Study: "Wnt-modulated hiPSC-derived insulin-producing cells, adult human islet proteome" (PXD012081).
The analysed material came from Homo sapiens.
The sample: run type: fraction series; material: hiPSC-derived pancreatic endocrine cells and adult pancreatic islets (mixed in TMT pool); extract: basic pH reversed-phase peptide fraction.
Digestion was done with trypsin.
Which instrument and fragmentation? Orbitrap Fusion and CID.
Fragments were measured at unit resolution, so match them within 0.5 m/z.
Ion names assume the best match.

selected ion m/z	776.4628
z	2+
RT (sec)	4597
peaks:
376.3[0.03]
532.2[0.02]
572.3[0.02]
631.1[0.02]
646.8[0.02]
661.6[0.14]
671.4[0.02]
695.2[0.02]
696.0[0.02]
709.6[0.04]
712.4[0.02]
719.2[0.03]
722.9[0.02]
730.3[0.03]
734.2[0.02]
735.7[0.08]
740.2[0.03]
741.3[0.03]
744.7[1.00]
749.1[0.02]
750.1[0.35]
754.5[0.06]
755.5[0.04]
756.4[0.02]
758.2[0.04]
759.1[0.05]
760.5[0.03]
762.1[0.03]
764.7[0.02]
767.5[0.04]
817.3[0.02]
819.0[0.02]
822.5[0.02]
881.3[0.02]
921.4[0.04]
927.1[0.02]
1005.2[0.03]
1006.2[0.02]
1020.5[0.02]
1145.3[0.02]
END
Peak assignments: 376.3: y1 +K(tmt); 671.4: b4; 741.3: b5-NH3; 767.5: parent-H2O^2
Candidate: (tmt)-ITQVSM(ox)ASLK(tmt)
Match confidence: 90%
Close rivals: nothing close
Modifications: a TMT 6/10/11-plex tag on the N-terminus, oxidation on M6 and a TMT 6/10/11-plex tag on K10
Precursor mass error: +0.2 ppm
Bond coverage: 2 of 9